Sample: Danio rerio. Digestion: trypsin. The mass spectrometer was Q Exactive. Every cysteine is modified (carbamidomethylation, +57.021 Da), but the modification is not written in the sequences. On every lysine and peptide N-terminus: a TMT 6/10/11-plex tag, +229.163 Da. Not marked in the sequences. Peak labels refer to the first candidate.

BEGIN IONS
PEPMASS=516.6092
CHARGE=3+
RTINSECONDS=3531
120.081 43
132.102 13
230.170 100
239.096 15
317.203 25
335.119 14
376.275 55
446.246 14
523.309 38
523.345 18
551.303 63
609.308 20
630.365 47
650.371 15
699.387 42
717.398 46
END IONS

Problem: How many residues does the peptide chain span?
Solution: A total of 9 residues.

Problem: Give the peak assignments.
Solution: immonium F at 120.081, cleaved tag at 230.170, b1 at 317.203, y1 at 376.275, a3 at 523.309, y2 at 523.345, b3 at 551.303, b4 at 650.371

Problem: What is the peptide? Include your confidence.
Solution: SSFVMDEFK 99%

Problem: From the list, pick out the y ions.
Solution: y1 and y2.